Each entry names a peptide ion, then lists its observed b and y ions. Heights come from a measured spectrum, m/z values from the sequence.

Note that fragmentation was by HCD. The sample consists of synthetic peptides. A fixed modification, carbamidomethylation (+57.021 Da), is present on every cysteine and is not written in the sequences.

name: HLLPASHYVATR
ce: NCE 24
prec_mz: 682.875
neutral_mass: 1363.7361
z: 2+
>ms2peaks
• 175.119 — 6 [y1]
• 251.150 — 59 [b2]
• 364.234 — 49 [b3]
• 501.262 — 10 [y9++]
• 557.804 — 11 [y10++]
• 614.346 — 11 [y11++]
• 1001.516 — 100 [y9]
• 1114.600 — 48 [y10]
• 1227.684 — 11 [y11]

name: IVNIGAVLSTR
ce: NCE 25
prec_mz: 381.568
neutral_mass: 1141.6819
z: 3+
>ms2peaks
• 175.119 — 10 [y1]
• 213.160 — 10 [b2]
• 327.203 — 14 [b3]
• 363.199 — 27 [y3]
• 440.287 — 4 [b4]
• 476.283 — 100 [y4]
• 497.308 — 9 [b5]
• 568.345 — 16 [b6]
• 575.351 — 21 [y5]
• 646.388 — 10 [y6]
• 703.410 — 28 [y7]

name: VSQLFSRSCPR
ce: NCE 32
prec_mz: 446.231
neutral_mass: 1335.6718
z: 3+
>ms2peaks
• 175.119 — 2 [y1]
• 187.108 — 4 [b2]
• 272.172 — 3 [y2]
• 315.166 — 1 [b3]
• 338.171 — 1 [y5++]
• 381.687 — 5 [y6++]
• 428.250 — 1 [b4]
• 432.202 — 1 [y3]
• 455.222 — 15 [y7++]
• 511.764 — 23 [y8++]
• 519.234 — 4 [y4]
• 575.793 — 37 [y9++]
• 619.309 — 100 [y10++]
• 762.368 — 1 [y6]
• 909.436 — 1 [y7]
• 1022.520 — 1 [y8]
• 1065.515 — 1 [b9]

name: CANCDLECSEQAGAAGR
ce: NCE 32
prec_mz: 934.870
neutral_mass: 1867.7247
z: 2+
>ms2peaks
• 175.119 — 7 [y1]
• 232.075 — 37 [b2]
• 232.140 — 34 [y2]
• 303.178 — 38 [y3]
• 346.118 — 50 [b3]
• 374.215 — 14 [y4]
• 431.236 — 58 [y5]
• 502.273 — 45 [y6]
• 506.149 — 15 [b4]
• 621.176 — 25 [b5]
• 630.332 — 35 [y7]
• 734.260 — 8 [b6]
• 759.374 — 16 [y8]
• 819.336 — 6 [y15++]
• 846.406 — 38 [y9]
• 863.302 — 8 [b7]
• 1006.437 — 100 [y10]
• 1135.480 — 79 [y11]
• 1248.564 — 42 [y12]
• 1363.591 — 24 [y13]
• 1523.621 — 15 [y14]

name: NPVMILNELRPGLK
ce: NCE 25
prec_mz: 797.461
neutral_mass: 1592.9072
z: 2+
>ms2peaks
• 147.113 — 8 [y1]
• 212.103 — 24 [b2]
• 260.197 — 4 [y2]
• 311.171 — 75 [b3]
• 414.271 — 100 [y4]
• 442.212 — 63 [b4]
• 555.296 — 43 [b5]
• 570.372 — 29 [y5]
• 576.859 — 4 [y10++]
• 590.829 — 10 [b10++]
• 642.379 — 10 [y11++]
• 668.380 — 29 [b6]
• 683.456 — 32 [y6]
• 691.913 — 31 [y12++]
• 724.408 — 4 [b13++]
• 740.439 — 55 [y13++]
• 782.423 — 4 [b7]
• 812.499 — 20 [y7]
• 911.466 — 15 [b8]
• 926.542 — 71 [y8]
• 1024.550 — 9 [b9]
• 1039.626 — 78 [y9]
• 1152.710 — 67 [y10]
• 1180.651 — 98 [b10]
• 1283.750 — 76 [y11]
• 1382.819 — 15 [y12]
• 1447.809 — 9 [b13]

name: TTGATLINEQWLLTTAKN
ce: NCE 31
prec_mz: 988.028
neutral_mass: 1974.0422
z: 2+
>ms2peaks
• 203.103 — 31 [b2]
• 260.124 — 38 [b3]
• 261.156 — 55 [y2]
• 331.161 — 44 [b4]
• 332.193 — 34 [y3]
• 432.209 — 25 [b5]
• 433.241 — 57 [y4]
• 534.288 — 100 [y5]
• 545.293 — 45 [b6]
• 647.372 — 74 [y6]
• 658.377 — 20 [b7]
• 760.456 — 39 [y7]
• 901.463 — 9 [b9]
• 946.536 — 34 [y8]
• 1029.521 — 6 [b10]
• 1074.594 — 21 [y9]
• 1203.637 — 24 [y10]
• 1215.600 — 4 [b11]
• 1317.680 — 97 [y11]
• 1328.684 — 8 [b12]
• 1430.764 — 53 [y12]
• 1441.769 — 7 [b13]
• 1543.848 — 18 [y13]
• 1644.896 — 12 [y14]
• 1772.954 — 4 [y16]